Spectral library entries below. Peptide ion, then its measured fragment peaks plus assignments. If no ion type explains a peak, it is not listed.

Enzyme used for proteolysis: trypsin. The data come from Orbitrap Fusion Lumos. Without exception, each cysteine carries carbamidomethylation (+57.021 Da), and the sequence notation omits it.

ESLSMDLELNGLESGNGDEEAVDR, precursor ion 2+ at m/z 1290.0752
175.119 / 0.594 (y1)
183.112 / 0.060 (int SL-H2O)
191.085 / 0.058 (int SM-CO)
199.071 / 0.158 (b2-H2O)
201.123 / 0.159 (int SL)
215.137 / 0.060 (int LE-CO)
217.081 / 0.089 (b2)
219.079 / 0.071 (int SM)
229.118 / 0.081 (int DL)
243.134 / 0.112 (int LE)
247.076 / 0.051 (int MD)
290.145 / 0.272 (y2)
312.156 / 0.214 (b3-H2O)
316.093 / 0.050 (int SMD-H2O)
330.165 / 0.093 (b3)
334.106 / 0.492 (int SMD)
358.160 / 0.113 (int DLE)
389.212 / 0.165 (y3)
399.187 / 0.445 (b4-H2O)
414.197 / 0.053 (int ELNG)
417.197 / 0.084 (b4)
447.189 / 0.161 (int LSMD)
460.253 / 0.417 (y4)
530.226 / 0.073 (b5-H2O)
571.288 / 0.061 (y5-H2O)
589.290 / 0.301 (y5)
645.258 / 0.301 (b6-H2O)
663.266 / 0.139 (b6)
700.327 / 0.080 (y6-H2O)
718.335 / 0.762 (y6)
758.334 / 0.116 (b7-H2O)
887.377 / 0.088 (b8-H2O)
890.380 / 0.351 (y8)
1004.418 / 0.122 (y9)
1061.447 / 0.573 (y10)
1130.462 / 0.151 (y11-H2O)
1148.478 / 0.939 (y11)
1259.504 / 0.244 (y12-H2O)
1277.517 / 0.453 (y12)
1390.587 / 0.118 (y13)
1447.629 / 1.000 (y14)
1544.639 / 0.163 (y15-NH3)
1561.677 / 0.367 (y15)
1657.732 / 0.080 (y16-NH3)
1674.743 / 0.536 (y16)
1916.849 / 0.066 (y18)
Probability: 0.99

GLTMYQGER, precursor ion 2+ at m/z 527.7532
102.055 / 0.024 (imm E)
104.053 / 0.061 (imm M)
136.076 / 0.251 (imm Y)
143.118 / 0.370 (a2)
158.092 / 0.023 (y1-NH3)
171.112 / 0.139 (b2)
175.119 / 0.162 (y1)
205.100 / 0.130 (int TM-CO)
233.095 / 0.061 (int TM)
254.149 / 0.123 (b3-H2O)
272.160 / 0.157 (b3)
326.656 / 0.022 (y5++)
346.177 / 0.024 (int LTM)
361.181 / 0.116 (y3)
472.214 / 0.028 (y4-NH3)
489.241 / 0.260 (y4)
519.243 / 0.054 (precursor-NH3++)
635.280 / 0.036 (y5-NH3)
652.302 / 1.000 (y5)
783.344 / 0.406 (y6)
884.392 / 0.686 (y7)
Probability: 0.99

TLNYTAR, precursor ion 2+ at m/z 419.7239
112.087 / 0.010 (imm R-NH3)
136.076 / 0.025 (imm Y)
145.097 / 0.011 (int TA-CO)
158.092 / 0.043 (y1-NH3)
173.092 / 0.019 (int TA)
175.119 / 0.146 (y1)
187.144 / 1.000 (a2)
215.139 / 0.084 (b2)
228.134 / 0.017 (int LN)
229.130 / 0.031 (y2-NH3)
246.155 / 0.037 (y2)
250.118 / 0.061 (int NY-CO)
278.113 / 0.054 (int NY)
329.185 / 0.010 (b3)
330.177 / 0.053 (y3-NH3)
347.203 / 0.110 (y3)
361.152 / 0.022 (int NYT-H2O)
379.159 / 0.018 (int NYT)
492.258 / 0.011 (y4-H2O)
493.240 / 0.014 (y4-NH3)
510.266 / 0.199 (y4)
606.294 / 0.017 (y5-H2O)
607.282 / 0.165 (y5-NH3)
624.309 / 0.889 (y5)
720.368 / 0.024 (y6-NH3)
737.394 / 0.064 (y6)
Probability: 0.99

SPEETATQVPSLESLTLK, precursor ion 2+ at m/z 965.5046
102.055 / 0.042 (imm E)
147.112 / 0.067 (y1)
157.097 / 0.156 (a2)
167.082 / 0.032 (b2-H2O)
185.092 / 0.193 (b2)
199.107 / 0.051 (int PE-CO)
227.102 / 0.145 (int PE)
230.112 / 0.032 (int TQ)
259.092 / 0.033 (int EE)
260.197 / 0.043 (y2)
280.165 / 0.037 (int PSL-H2O)
296.123 / 0.105 (b3-H2O)
298.175 / 0.039 (int PSL)
314.134 / 0.215 (b3)
356.145 / 0.203 (int PEE)
361.244 / 0.095 (y3)
397.244 / 0.037 (int VPSL)
415.181 / 0.040 (a4)
425.166 / 0.041 (b4-H2O)
427.218 / 0.179 (int PSLE)
443.176 / 0.169 (b4)
457.192 / 0.079 (int PEET)
474.330 / 0.048 (y4)
514.252 / 0.058 (int PSLES)
526.213 / 0.103 (b5-H2O)
544.223 / 0.090 (b5)
561.360 / 0.177 (y5)
597.250 / 0.109 (b6-H2O)
615.261 / 0.079 (b6)
690.402 / 0.076 (y6)
698.295 / 0.086 (b7-H2O)
716.306 / 0.043 (b7)
803.483 / 0.053 (y7)
844.368 / 0.060 (b8)
890.524 / 0.032 (y8)
925.419 / 0.047 (b9-H2O)
943.427 / 0.071 (b9)
969.558 / 0.091 (y9-H2O)
987.569 / 1.000 (y9)
1086.637 / 0.228 (y10)
1197.668 / 0.094 (y11-NH3)
1214.696 / 0.081 (y11)
1315.746 / 0.204 (y12)
1386.782 / 0.110 (y13)
1487.835 / 0.080 (y14)
Probability: 0.99